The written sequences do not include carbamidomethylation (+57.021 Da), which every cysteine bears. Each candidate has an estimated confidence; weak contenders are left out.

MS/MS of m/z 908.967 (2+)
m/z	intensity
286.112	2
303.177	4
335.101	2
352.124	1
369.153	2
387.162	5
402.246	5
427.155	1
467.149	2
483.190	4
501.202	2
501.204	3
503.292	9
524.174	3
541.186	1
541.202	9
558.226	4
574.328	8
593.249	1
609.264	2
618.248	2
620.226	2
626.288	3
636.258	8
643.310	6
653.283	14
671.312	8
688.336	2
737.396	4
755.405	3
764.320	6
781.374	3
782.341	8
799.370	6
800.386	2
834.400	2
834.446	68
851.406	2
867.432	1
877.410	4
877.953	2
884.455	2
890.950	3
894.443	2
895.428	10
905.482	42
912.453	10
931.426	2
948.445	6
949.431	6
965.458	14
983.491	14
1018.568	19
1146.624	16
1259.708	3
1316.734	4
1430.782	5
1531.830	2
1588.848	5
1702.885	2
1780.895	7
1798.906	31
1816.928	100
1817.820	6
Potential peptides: {"NNGTNGLQLAPYATVQR": 0.99}
Elemental formula: C77H125N25O26
Explained intensity: 71%
Backbone bonds with an ion: 15 of 16
From protein: Membrane protein insertase YidC (yidC, B8H1E8)
Location: 195-211
Organism: Caulobacter vibrioides
Measured neutral mass: 1815.919 Da
Order taken from the database: Q16-R17
Ion assignments:
286.11	b3
303.18	y2
369.15	b4-18
387.16	b4
402.25	y3
483.19	b5-18
501.20	b5
503.29	y4
541.20	b6-17
558.23	b6
574.33	y5
671.31	b7
737.40	y6
782.34	b8-17
799.37	b8
834.45	y7
884.46	a9
894.44	b9-18
895.43	b9-17
905.48	y8
912.45	b9
983.49	b10
1018.57	y9
1146.62	y10
1259.71	y11
1316.73	y12
1430.78	y13
1531.83	y14
1588.85	y15
1702.89	y16
1816.93	prec

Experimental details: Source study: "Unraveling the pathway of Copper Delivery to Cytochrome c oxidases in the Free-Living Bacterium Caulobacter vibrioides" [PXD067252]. The sample comes from Caulobacter vibrioides NA1000. Recorded for this sample: strain: NA1000; material: whole cells. Digestion: trypsin. The mass spectrometer used for acquisition was timsTOF Pro.